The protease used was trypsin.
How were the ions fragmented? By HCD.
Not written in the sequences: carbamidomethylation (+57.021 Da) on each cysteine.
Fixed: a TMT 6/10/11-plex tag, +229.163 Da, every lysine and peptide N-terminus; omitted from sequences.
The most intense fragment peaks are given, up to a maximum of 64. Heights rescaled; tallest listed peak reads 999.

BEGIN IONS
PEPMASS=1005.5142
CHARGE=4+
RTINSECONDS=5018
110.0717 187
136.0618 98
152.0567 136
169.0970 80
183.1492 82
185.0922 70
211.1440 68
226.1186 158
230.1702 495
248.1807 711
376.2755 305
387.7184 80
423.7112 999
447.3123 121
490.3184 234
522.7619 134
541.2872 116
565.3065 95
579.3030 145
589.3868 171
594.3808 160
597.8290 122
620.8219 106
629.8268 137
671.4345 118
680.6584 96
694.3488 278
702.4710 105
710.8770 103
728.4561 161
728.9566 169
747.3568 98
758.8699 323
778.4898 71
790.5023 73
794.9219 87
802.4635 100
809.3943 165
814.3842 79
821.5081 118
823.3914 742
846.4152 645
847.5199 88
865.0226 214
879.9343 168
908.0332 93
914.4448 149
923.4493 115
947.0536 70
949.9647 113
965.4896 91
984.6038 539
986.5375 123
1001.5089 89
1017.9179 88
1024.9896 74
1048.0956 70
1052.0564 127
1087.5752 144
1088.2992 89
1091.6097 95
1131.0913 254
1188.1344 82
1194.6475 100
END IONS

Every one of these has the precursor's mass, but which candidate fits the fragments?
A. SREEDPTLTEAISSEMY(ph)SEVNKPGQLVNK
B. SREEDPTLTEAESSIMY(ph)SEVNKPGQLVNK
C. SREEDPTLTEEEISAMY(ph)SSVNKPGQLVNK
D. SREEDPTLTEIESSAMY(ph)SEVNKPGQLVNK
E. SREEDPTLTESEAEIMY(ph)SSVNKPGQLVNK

Option C.

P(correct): 99%
Peaks accounted for: intact tag = 230.1702, y(1) = 376.2755, b(5)(2+) = 423.7112, y(2) = 490.3184, b(7)(2+) = 522.7619, b(8)(2+) = 579.3030, y(3) = 589.3868, b(9)-H2O(2+) = 620.8219, b(9)(2+) = 629.8268, y(8)(2+) = 671.4345, b(10)(2+) = 694.3488, y(4) = 702.4710, y(9)(2+) = 728.4561, y(9)(2+) iso1 = 728.9566, b(11)(2+) = 758.8699, b(12)-H2O(2+) = 814.3842, y(11)(2+) = 821.5081, b(12)(2+) = 823.3914, b(5) = 846.4152, y(12)(2+) = 865.0226, b(13)(2+) = 879.9343, b(14)-H2O(2+) = 914.4448, b(14)(2+) = 923.4493, b(15)-H2O(2+) = 949.9647, y(7) = 984.6038, y(13)(2+) = 986.5375, y(14)(2+) = 1052.0564, y(15)(2+) = 1087.5752, y(16)(2+) = 1131.0913